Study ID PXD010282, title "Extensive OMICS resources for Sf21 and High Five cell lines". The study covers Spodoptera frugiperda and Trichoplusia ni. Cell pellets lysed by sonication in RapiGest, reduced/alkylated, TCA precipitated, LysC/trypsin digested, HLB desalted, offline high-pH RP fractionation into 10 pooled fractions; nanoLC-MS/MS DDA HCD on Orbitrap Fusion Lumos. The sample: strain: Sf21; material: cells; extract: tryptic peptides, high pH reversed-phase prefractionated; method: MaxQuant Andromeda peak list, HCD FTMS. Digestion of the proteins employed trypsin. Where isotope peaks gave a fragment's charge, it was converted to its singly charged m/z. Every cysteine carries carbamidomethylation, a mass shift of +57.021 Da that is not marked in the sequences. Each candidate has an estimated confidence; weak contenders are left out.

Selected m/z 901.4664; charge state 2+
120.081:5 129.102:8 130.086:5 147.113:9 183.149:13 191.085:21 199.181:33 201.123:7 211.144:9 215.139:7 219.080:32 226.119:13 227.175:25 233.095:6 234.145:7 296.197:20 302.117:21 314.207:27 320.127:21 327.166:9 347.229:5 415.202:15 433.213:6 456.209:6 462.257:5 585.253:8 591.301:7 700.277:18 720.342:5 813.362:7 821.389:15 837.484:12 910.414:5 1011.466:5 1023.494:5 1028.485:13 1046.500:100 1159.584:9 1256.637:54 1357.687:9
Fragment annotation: 147.11 -> y1 | 234.15 -> y2 | 347.23 -> y3 | 462.26 -> y4 | 591.30 -> y5 | 720.34 -> y6 | 821.39 -> y7 | 1046.50 -> y9 | 1159.58 -> y10 | 1256.64 -> y11 | 1357.69 -> y12 | 227.18 -> b2 | 314.21 -> b3 | 129.10 -> y1-H2O | 130.09 -> y1-NH3 | 1028.49 -> y9-H2O | 296.20 -> b3-H2O | 199.18 -> a2 | 183.15 -> internal PL-CO | 191.09 -> internal SM-CO | 201.12 -> internal LS | 211.14 -> internal PL | 219.08 -> internal SM | 226.12 -> internal PQ | 233.10 -> internal MT | 302.12 -> internal SMT-H2O | 320.13 -> internal SMT | 327.17 -> internal PQT | 433.21 -> internal LSMT | 456.21 -> internal PQTE | 585.25 -> internal PQTEE | 700.28 -> internal PQTEED
Interpretation: LLSMTPLPQTEEDLSK
P(correct): 0.99
PTMs: none | Precursor error: +0.2 ppm | Bond coverage: 13 of 15 | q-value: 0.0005 | Neutral mass: 1800.918 Da | Order not shown by the fragments: P8-Q9